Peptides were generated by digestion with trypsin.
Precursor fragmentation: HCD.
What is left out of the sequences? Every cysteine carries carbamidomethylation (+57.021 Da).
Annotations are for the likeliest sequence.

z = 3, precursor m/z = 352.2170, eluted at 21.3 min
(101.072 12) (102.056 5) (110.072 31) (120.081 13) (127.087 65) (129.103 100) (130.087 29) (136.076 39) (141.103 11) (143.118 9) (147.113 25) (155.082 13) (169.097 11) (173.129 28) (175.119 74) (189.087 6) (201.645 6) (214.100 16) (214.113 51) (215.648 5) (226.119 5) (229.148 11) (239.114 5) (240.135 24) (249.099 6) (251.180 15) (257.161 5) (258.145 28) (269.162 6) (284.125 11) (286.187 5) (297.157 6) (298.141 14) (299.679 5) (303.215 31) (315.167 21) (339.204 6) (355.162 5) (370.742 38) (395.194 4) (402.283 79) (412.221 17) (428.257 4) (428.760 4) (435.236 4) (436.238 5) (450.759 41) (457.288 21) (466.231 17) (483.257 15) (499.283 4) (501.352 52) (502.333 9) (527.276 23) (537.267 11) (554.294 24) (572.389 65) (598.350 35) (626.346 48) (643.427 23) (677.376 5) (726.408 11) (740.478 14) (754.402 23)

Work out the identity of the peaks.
{"175.119": "y1 +R", "303.215": "y2 +K", "402.283": "y3 +V", "201.645": "y3^2", "501.352": "y4 +V", "251.180": "y4^2", "572.389": "y5 +A", "643.427": "y6 +A", "740.478": "y7 +P", "370.742": "y7^2", "428.257": "y8^2 +D", "315.167": "b3 +KAD", "412.221": "b4 +P", "483.257": "b5 +A", "554.294": "b6 +A", "286.187": "y2-NH3", "297.157": "b3-H2O", "298.141": "b3-NH3", "395.194": "b4-NH3", "466.231": "b5-NH3", "537.267": "b6-NH3", "240.135": "internal PAA", "284.125": "internal ADP", "339.204": "internal PAAV", "355.162": "internal ADPA", "428.760": "y8^2 iso1"}

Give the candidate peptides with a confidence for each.
KADPAAVVKR (confident, 99%)

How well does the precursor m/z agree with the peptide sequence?
Calc. m/z 352.2171, error -0.3 ppm.